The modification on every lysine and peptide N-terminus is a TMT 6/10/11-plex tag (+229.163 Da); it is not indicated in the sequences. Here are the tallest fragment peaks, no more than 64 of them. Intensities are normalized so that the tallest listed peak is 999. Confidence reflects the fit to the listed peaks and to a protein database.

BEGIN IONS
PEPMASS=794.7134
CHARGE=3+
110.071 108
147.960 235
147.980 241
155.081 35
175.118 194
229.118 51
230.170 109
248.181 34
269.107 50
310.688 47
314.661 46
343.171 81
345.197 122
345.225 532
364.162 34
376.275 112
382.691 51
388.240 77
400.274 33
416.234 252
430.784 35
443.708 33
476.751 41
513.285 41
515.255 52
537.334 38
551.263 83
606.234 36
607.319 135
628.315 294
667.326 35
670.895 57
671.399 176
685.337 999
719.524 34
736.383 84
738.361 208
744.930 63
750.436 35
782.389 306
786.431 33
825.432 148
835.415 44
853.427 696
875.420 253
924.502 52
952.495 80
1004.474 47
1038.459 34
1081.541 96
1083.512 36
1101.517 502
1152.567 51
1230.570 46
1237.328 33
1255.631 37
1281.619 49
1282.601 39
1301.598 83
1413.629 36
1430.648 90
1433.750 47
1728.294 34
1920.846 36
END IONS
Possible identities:
  DAPDGPAVEAEPEHMFDGLR [0.99]
Modified residues: only the fixed ones
Chemical formula: C100[13C]4H157N26[15N]O35S
Explained intensity: 75%
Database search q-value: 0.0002
Residues whose order the peaks leave open: P12-E13, F16-D17, G18-L19
Assigned peaks: 175.118 [y1+], 345.225 [y3+], 607.319 [y5+], 738.361 [y6+], 875.420 [y7+], 1101.517 [y9+], 551.263 [y9++], 1230.570 [y10+], 1301.598 [y11+], 1430.648 [y12+], 345.197 [b1+], 416.234 [b2+], 513.285 [b3+], 628.315 [b4+], 685.337 [b5+], 782.389 [b6+], 853.427 [b7+], 952.495 [b8+], 1081.541 [b9+], 1152.567 [b10+], 1281.619 [b11+], 1083.512 [y9-H2O+], 667.326 [b5-H2O+], 835.415 [b7-H2O+], 388.240 [a2+], 825.432 [a7+], 924.502 [a8+], 155.081 [int(GP)], 229.118 [int(VE)], 269.107 [int(HM)], 364.162 [int(PEH)], 110.071 [Imm-H], 230.170 [tag ion]

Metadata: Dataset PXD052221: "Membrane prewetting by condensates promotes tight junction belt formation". The sample was obtained from Canis lupus familiaris. Conditions of this sample: strain: MDCK-II. Digested with trypsin. The instrument was Orbitrap Fusion Lumos.